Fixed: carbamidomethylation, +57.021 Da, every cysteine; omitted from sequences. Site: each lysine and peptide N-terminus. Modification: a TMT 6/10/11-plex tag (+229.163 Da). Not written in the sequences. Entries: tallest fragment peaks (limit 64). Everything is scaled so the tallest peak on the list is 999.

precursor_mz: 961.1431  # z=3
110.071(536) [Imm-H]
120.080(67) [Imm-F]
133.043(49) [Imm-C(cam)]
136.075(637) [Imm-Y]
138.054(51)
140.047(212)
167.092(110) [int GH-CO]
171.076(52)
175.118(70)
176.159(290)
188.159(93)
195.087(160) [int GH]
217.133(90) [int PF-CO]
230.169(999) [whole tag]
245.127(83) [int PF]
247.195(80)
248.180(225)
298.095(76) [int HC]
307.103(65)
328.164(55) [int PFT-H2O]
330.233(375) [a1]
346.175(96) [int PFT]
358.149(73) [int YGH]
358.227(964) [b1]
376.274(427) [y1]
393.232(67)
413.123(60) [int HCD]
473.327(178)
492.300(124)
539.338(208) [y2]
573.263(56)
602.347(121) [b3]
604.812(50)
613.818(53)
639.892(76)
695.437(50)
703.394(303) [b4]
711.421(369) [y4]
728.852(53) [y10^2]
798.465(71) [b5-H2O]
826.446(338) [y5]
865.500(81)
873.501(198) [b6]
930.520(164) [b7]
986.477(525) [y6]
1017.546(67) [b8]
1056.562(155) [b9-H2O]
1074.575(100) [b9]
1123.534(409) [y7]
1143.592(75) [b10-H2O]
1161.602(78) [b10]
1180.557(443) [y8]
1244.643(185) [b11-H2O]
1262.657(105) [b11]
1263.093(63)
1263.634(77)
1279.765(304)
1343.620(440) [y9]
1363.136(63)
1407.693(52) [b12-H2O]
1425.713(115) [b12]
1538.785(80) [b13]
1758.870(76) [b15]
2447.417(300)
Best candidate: QPFTIGGSGSTYIYGHCDATYK
ID confidence: near certain
Elemental formula: C124[13C]8H195N29[15N]2O39S; Backbone bonds with an ion: 18 of 21; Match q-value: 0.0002; Observed mass: 2880.407 Da

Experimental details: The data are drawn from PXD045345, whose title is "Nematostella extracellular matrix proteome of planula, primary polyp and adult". Organism(s): Nematostella vectensis. Recorded for this sample: material: decellularized mesoglea (extracellular matrix). The peptides come from proteins digested with trypsin. Note that the instrument was Q Exactive.